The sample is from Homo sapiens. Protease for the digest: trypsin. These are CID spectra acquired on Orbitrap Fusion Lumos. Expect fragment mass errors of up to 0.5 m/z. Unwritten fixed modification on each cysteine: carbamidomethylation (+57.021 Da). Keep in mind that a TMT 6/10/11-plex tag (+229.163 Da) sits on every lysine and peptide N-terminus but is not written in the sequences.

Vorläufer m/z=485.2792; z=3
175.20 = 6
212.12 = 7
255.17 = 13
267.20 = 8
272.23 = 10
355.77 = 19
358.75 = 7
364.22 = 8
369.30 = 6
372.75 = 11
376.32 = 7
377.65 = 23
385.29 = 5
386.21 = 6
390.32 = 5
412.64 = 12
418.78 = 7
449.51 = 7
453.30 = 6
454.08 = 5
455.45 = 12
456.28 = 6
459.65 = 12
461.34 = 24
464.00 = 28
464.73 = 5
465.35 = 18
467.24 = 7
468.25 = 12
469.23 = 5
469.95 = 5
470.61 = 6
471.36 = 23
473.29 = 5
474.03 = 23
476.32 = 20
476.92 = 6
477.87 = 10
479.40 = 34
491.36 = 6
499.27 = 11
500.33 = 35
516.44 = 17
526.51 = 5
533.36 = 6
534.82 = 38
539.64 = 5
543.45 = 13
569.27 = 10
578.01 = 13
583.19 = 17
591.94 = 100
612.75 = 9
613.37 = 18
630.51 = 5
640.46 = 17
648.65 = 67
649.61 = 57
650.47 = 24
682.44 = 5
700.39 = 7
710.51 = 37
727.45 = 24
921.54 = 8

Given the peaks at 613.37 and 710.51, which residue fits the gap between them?
Taking the difference yields 97.14, in agreement with proline (P), residue mass 97.05.

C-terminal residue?
R, arginine.

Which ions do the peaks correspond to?
* 175.20 = y1
* 272.23 = y2
* 386.21 = y3
* 500.33 = y4
* 613.37 = y5
* 710.51 = y6
* 355.77 = y6++
* 921.54 = y8
* 461.34 = y8++
* 539.64 = y9++
* 533.36 = b2
* 267.20 = b2++
* 630.51 = b3
* 372.75 = b4++
* 477.87 = b6++
* 534.82 = b7++
* 591.94 = b8++
* 640.46 = b9++
* 255.17 = y2-NH3
* 369.30 = y3-NH3
* 516.44 = b2-NH3
* 727.45 = b4-NH3
* 479.40 = precursor-H2O+++

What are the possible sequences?
#1 FRPNPLNNPR | 99%

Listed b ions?
b2, b3, b4, b6, b7, b8 and b9.

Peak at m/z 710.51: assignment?
The peak at m/z 710.51 is assigned to y6, which represents the last 6 residues (PLNNPR), charge 1+.